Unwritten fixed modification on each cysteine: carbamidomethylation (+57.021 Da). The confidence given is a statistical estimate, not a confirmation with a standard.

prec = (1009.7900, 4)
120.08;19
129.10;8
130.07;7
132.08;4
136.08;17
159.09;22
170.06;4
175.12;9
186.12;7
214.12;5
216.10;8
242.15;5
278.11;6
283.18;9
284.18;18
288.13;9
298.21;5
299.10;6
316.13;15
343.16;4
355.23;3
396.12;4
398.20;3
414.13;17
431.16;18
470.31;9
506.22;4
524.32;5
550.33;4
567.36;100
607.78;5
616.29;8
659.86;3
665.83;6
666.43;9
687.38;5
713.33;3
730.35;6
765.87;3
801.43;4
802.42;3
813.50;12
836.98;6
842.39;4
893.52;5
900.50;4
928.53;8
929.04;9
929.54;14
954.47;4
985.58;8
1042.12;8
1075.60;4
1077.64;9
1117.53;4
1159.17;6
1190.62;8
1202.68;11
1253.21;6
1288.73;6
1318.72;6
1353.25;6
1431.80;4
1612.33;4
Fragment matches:
120.08,imm. F
136.08,imm. Y
159.09,imm. W
175.12,y1
186.12,internal-GK
214.12,internal-NV
242.15,internal-QL
278.11,internal-YN
283.18,internal-PGK
284.18,y5++
288.13,a2
298.21,internal-ALL
316.13,b2
343.16,internal-NVE
355.23,internal-LLQ
398.20,internal-DPGK
431.16,b3
470.31,y4
506.22,internal-YNVE
524.32,internal-PGKQL
550.33,y5-NH3
567.36,y5
607.78,b10-NH3++
616.29,b10++
659.86,y11++
665.83,b11++
666.43,y6
687.38,internal-PGKQLY
713.33,b6
730.35,b12++
765.87,b13++
813.50,y7
836.98,y14++
893.52,y15++
928.53,y8
929.04,y16++
929.54,y16++ 13C
954.47,b8
985.58,y17++
1042.12,y18++
1075.60,y9
1077.64,y19++
1117.53,b9
1159.17,y20++
1190.62,y10
1202.68,y21++
1253.21,y22++
1288.73,y23++
1318.72,y11
1353.25,y24++
1431.80,y12
Candidate sequences:
1. WEDPGKQLYNVEATSYALLALLQLKDFDFVPPVVR with an M+1 precursor, 90%
Monoisotopic mass: 4034.1193 Da
Intensity explained: 86%
Bond coverage: 27 of 34
Taxon: Homo sapiens
Observed mass: 4035.131 Da (M+1 peak)
Order not fixed by the main ion series: W1-E2, P4-K6, Q7-L8, L22-Q23, P32-V34

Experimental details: The sample was obtained from Homo sapiens. Experimental condition: material: blood plasma; clinical group: obesity; extract: undepleted plasma digest. Enzyme: trypsin. Fragmentation by HCD.